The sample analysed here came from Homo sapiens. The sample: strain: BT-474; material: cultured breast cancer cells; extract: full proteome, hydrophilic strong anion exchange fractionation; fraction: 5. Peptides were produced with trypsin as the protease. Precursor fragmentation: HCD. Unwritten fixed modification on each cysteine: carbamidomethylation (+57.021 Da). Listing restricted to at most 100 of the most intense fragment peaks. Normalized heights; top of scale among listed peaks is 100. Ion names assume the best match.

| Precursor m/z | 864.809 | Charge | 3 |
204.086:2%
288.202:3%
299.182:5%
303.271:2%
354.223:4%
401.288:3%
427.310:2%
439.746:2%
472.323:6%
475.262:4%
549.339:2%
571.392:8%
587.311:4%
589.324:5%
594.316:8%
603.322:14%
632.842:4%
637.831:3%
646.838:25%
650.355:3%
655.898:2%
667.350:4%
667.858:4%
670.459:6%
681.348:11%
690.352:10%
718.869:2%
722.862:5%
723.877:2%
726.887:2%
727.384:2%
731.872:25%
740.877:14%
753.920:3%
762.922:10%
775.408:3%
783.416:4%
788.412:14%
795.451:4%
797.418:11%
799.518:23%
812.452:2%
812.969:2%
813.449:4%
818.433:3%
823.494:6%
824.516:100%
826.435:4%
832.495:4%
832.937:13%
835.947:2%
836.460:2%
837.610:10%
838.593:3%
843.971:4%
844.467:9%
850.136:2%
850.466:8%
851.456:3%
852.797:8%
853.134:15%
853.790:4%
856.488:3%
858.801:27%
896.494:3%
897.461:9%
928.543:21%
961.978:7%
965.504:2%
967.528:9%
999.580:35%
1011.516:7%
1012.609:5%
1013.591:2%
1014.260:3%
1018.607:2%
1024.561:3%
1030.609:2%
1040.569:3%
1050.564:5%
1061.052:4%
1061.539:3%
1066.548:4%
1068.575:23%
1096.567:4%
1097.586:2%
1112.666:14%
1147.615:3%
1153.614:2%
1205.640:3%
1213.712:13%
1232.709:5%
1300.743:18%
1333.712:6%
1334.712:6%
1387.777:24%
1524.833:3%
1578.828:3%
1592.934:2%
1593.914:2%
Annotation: 288.202 y2 | 299.182 b2 | 401.288 y3 | 439.746 b8-H2O++ | 472.323 y4 | 475.262 b9-H2O++ | 571.392 y5 | 594.316 b11-H2O++ | 603.322 b11++ | 637.831 b12-H2O++ | 646.838 b12++ | 670.459 y6 | 681.348 b13-H2O++ | 690.352 b13++ | 731.872 b14-H2O++ | 740.877 b14++ | 753.920 y14-H2O++ | 762.922 y14++ | 788.412 b15-H2O++ | 795.451 b7 | 797.418 b15++ | 813.449 y15++ | 832.937 b16++ | 858.801 prec-H2O+++ | 896.494 b8 | 897.461 b17++ | 928.543 y8 | 961.978 b18++ | 967.528 b9 | 999.580 y9 | 1011.516 b19++ | 1050.564 b10-H2O | 1061.052 b20++ | 1068.575 b10 | 1096.567 b21++ | 1112.666 y10 | 1147.615 y22++ | 1205.640 b11 | 1213.712 y11 | 1300.743 y12 | 1387.777 y13 | 1524.833 y14
Match: [Carbamyl]-VRPQASLTATHSSTLAEEVVALLR
ID confidence: 0.99
Modified residues: carbamylation on the N-terminus
Chemical formula: C111H190N34O37
From protein: E3 ubiquitin-protein ligase HERC2 (HERC2, O95714)
Position in protein: 2128-2151
Organism: Homo sapiens
Order not fixed by the main ion series: V1-R2, P3-L7, L23-R24